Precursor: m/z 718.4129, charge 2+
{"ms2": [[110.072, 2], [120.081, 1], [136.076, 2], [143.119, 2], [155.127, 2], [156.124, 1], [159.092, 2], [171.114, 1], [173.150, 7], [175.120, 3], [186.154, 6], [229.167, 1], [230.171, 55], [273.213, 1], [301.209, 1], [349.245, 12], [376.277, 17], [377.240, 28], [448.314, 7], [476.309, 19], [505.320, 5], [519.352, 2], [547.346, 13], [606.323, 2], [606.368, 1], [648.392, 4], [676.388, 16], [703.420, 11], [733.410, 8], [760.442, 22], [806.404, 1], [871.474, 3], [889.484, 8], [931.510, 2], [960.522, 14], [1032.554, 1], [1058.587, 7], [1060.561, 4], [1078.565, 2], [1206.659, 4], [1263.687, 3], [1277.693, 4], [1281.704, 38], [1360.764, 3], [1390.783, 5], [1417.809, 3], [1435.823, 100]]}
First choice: (+229.16)-FVAEGPTEK(+229.16)
Match confidence: 99%
Modified residues: a TMT 6/10/11-plex tag on the N-terminus and a TMT 6/10/11-plex tag on K9; Precursor error: -0.8 ppm; Explained intensity: 78%; Cleavages seen: 8 of 8; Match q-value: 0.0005; Taxon: Cupriavidus necator; Order not shown by the fragments: none
Interpreted peaks: {"precursor": 1435.823, "cleaved tag": 230.171, "b1": 377.240, "y5": 760.442, "b2": 476.309, "y1": 376.277, "b4": 676.388, "y7": 960.522, "b3": 547.346, "a1": 349.245, "y4": 703.420, "y6": 889.484, "b5": 733.410, "a2": 448.314, "y2": 505.320, "a4": 648.392, "b8": 1060.561, "y6-H2O": 871.474, "a3": 519.352, "b7": 931.510, "internal VA-CO": 143.119, "Imm-F": 120.081, "y3": 606.368, "internal VA": 171.114, "a8": 1032.554}

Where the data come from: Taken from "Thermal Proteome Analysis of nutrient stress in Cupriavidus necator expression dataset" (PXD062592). Organism: Cupriavidus necator H16. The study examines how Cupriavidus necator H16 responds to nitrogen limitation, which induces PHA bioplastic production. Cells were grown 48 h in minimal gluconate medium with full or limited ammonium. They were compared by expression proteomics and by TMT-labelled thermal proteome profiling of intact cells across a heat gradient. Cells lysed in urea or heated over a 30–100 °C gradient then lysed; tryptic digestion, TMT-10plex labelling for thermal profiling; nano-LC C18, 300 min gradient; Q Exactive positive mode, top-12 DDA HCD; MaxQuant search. Experimental condition: strain: H16; material: cells. Peptides were produced with trypsin as the protease. Measurements were performed with Q Exactive as the instrument. Fragment m/z values are singly charged equivalents where a charge could be assigned, and as recorded otherwise.